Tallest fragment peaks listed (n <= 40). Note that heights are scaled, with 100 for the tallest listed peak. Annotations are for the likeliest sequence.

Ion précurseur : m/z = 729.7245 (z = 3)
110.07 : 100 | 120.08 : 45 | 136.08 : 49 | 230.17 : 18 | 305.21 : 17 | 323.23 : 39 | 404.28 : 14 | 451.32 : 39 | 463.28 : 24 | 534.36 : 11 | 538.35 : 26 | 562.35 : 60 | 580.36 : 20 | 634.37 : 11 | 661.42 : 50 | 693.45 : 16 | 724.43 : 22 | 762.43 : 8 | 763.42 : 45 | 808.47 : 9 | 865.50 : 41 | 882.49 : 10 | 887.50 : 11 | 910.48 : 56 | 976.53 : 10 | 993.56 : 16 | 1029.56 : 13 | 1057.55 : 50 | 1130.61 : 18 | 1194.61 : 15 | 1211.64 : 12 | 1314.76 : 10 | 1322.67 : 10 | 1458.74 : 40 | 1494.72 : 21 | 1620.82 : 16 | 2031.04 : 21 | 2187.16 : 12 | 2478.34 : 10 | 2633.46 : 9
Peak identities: 451.32: y1 +K[+304.2071]; 580.36: y2 +E; 693.45: y3 +I; 808.47: y4 +D; 865.50: y5 +G; 993.56: y6 +Q; 1130.61: y7 +H; 404.28: b1 +[+304.2071]-V; 634.37: b3 +TE; 763.42: b4 +E; 910.48: b5 +F; 1057.55: b6 +F; 1194.61: b7 +H; 1322.67: b8 +Q; 1494.72: b10 +GD; 562.35: y2-H2O; 976.53: y6-NH3; 882.49: a5; 1029.56: a6; 2187.16: precursor; 110.07: imm(H); 120.08: imm(F); 305.21: tag ion
Best match: [+304.2071]-VTEEFFHQGDIEK[+304.2071]
Estimated probability: 99%
Modified residues: a TMTpro tag on the N-terminus and a TMTpro tag on K13 | Precursor mass error: +0.5 ppm | Backbone bonds with an ion: 11 of 12 | Protein match: High affinity 3',5'-cyclic-AMP phosphodiesterase 7A (Pde7a, O08593) | Neutral mass: 2186.152 Da

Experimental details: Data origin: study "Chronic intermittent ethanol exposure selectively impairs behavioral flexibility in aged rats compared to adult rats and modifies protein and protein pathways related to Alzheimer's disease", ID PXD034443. The sample derives from Rattus norvegicus. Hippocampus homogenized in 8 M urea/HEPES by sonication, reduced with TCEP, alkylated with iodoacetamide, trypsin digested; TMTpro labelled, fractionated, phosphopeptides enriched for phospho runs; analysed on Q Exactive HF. Sample details: material: hippocampus; time: young adult (8 weeks old at start); tmt mix: ethanol gavage and water gavage rats; fraction: 20. Proteins were proteolysed with trypsin. Measured on Q Exactive HF.